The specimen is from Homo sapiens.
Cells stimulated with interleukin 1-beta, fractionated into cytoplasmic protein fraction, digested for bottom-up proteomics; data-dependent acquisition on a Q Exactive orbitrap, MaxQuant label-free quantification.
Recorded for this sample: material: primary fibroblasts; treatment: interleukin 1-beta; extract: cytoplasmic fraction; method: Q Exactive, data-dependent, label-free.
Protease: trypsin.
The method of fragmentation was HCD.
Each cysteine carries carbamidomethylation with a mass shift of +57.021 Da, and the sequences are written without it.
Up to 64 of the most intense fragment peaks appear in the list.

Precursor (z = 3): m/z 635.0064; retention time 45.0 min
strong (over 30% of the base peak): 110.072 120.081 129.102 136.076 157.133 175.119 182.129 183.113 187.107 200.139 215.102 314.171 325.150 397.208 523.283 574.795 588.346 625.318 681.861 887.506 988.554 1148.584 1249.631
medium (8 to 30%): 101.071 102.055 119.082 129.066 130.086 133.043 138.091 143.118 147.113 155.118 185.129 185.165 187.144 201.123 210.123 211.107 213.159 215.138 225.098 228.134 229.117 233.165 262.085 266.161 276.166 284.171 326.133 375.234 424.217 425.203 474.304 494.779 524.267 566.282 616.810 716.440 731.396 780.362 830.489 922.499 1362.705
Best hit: QVDVVITCTGNKNVVTR
Confidence in the match: 0.99
Close rivals: none
Modified residues: only the fixed ones
Calculated monoisotopic mass: 1901.9993 Da
Matched intensity: 66%
Neutral mass: 1901.997 Da
Order taken from the database: Q1-V2, D3-V4
Ions assigned: 183.113 [int. VT-H2O], 625.318 [y11++], 200.139 [a2], 887.506 [y8], 187.107 [int. VD-CO], 175.119 [y1], 988.554 [y9], 588.346 [y5], 1249.631 [y11], 215.102 [int. VD], 523.283 [b5-H2O], 314.171 [int. VDV], 681.861 [y12++], 1148.584 [y10], 325.150 [b3-H2O], 574.795 [y10++], 185.165 [int. VI-CO], 424.217 [b4-H2O], 326.133 [b3-NH3], 211.107 [b2-NH3], 425.203 [b4-NH3], 201.123 [int. VT], 375.234 [y3], 524.267 [b5-NH3], 716.440 [y6], 210.123 [b2-H2O], 133.043 [C(cam) immonium], 474.304 [y4], 830.489 [y7], 731.396 [y13++], 101.071 [a1], 215.138 [int. IT], 187.144 [int. IT-CO], 276.166 [y2], 262.085 [int. TC], 213.159 [int. VI], 228.134 [b2], 494.779 [y9++], 1362.705 [y12], 566.282 [y10-NH3++], 616.810 [y11-NH3++]